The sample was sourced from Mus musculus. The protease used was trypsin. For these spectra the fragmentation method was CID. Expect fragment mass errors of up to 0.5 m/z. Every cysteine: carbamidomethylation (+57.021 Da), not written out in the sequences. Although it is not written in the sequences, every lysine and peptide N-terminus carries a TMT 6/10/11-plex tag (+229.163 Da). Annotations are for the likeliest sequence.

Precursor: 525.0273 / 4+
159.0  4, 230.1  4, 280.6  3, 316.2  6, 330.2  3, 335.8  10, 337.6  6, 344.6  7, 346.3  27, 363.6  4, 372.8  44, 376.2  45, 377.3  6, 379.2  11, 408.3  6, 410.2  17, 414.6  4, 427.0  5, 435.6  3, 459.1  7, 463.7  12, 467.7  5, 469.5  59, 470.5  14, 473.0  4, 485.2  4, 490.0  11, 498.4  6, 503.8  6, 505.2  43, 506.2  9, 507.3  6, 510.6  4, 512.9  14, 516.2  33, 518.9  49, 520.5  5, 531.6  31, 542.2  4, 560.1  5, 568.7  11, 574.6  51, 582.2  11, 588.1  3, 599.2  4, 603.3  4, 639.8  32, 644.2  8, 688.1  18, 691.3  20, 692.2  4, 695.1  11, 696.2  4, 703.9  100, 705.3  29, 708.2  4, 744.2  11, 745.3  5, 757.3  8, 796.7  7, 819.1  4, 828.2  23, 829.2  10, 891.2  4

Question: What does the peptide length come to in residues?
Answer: Number of residues: 11.

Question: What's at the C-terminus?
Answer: The residue is lysine (K).

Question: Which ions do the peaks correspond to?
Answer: 376.2 [y1] | 505.2 [y2] | 691.3 [y3] | 346.3 [y3^2] | 582.2 [y5^2] | 639.8 [y6^2] | 705.3 [y7^2] | 473.0 [b2] | 560.1 [b3] | 688.1 [b4] | 410.2 [b5^2] | 467.7 [b6^2] | 703.9 [b8^2] | 516.2 [b7-H2O^2] | 695.1 [b8-H2O^2 or b8-NH3^2] | 159.0 [imm. W] | 377.3 [y1 M+1] | 506.2 [y2 M+1] | 692.2 [y3 M+1]

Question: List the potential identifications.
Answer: ENSQMDDKWEK
Chance of being right: 0.99
Close rivals: -

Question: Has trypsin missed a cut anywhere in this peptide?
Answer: Missed cleavages: 1; C-terminal to K8.

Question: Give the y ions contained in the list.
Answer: y1, y2, y3, y5, y6 and y7.